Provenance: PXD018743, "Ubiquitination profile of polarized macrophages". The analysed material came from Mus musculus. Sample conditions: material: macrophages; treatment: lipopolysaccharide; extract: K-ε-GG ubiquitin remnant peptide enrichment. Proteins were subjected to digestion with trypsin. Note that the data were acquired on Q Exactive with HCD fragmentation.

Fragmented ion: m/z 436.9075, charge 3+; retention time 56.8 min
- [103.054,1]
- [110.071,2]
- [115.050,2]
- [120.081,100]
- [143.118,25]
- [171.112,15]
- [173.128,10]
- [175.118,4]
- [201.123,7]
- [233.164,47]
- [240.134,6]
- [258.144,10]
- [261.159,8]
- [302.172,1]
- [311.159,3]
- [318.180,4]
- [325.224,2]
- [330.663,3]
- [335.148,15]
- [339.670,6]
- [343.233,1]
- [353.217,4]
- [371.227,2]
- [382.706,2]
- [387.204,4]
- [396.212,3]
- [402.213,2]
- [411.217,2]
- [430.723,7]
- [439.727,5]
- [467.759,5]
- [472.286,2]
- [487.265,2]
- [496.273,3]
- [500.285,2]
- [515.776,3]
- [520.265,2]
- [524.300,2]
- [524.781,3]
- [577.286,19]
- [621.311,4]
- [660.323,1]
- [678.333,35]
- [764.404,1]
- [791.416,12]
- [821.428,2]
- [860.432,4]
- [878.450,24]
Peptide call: FLGLSLTK[GG]C[Carbamidomethyl]R
Confidence: 0.99
Formula: C57H97N17O16S | Error: -1.0 ppm | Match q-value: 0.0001 | Order not fixed by the main ion series: F1-L2
Fragment matches: imm. F 120.081; internal-LG-CO 143.118; internal-LG 171.112; internal-LS-CO 173.128; y1 175.118; internal-LS 201.123; a2 233.164; internal-GLS-H2O 240.134; internal-GLS 258.144; b2 261.159; internal-SLT 302.172; b3 318.180; y4-H2O++ 330.663; y2 335.148; y4++ 339.670; internal-LGLS 371.227; y5-H2O++ 387.204; y5++ 396.212; y6-H2O++ 430.723; y6++ 439.727; y7-H2O++ 487.265; y7++ 496.273; b5-H2O 500.285; y8-H2O++ 515.776; y8++ 524.781; y3 577.286; y4-H2O 660.323; y4 678.333; y5 791.416; y6-H2O 860.432; y6 878.450